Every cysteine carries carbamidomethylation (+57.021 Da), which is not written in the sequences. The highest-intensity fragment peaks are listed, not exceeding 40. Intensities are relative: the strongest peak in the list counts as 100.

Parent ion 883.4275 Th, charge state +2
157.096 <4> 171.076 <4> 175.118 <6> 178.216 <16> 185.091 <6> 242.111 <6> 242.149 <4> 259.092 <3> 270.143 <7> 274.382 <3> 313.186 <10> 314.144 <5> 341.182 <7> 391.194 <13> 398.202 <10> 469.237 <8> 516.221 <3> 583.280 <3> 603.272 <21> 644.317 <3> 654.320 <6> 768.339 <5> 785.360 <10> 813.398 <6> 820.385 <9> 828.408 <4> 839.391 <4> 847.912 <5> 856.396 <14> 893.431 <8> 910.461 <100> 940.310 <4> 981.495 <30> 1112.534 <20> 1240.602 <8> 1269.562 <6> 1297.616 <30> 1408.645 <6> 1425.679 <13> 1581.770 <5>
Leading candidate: AP[Oxidation]GVQGQMAPPLPDSER (near certain, 99%)
Formula: C74H120N22O26S; Calculated monoisotopic mass: 1764.8465 Da; Error: -3.4 ppm; Cleavages seen: 13 of 16; Taxon: Homo sapiens; Residues whose order the peaks leave open: P11-L12, P13-D14, S15-E16
Interpreted peaks: 175.118 -> y1 | 391.194 -> y3 | 603.272 -> y5 | 813.398 -> y7 | 910.461 -> y8 | 981.495 -> y9 | 1112.534 -> y10 | 1240.602 -> y11 | 1297.616 -> y12 | 1425.679 -> y13 | 1581.770 -> y15 | 847.912 -> y16++ | 185.091 -> b2 | 242.111 -> b3 | 341.182 -> b4 | 469.237 -> b5 | 654.320 -> b7 | 785.360 -> b8 | 856.396 -> b9 | 893.431 -> y8-NH3 | 1408.645 -> y13-NH3 | 839.391 -> y16-NH3++ | 768.339 -> b8-NH3 | 157.096 -> a2 | 313.186 -> a4 | 171.076 -> int. P[Oxidation]G | 270.143 -> int. P[Oxidation]GV | 314.144 -> int. QGQ | 398.202 -> int. P[Oxidation]GVQ | 583.280 -> int. P[Oxidation]GVQGQ

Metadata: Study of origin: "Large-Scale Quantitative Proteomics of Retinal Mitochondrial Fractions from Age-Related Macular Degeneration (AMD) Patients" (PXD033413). Organism: Homo sapiens. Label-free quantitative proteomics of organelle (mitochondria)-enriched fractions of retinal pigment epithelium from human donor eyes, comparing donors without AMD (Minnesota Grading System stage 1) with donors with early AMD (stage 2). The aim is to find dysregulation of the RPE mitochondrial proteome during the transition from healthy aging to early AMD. Conditions of this sample: material: retinal pigment epithelium, organelle-enriched fraction; clinical group: no AMD (Minnesota Grading System stage 1). Digestion was done with trypsin. Acquisition instrument: Orbitrap Fusion Lumos.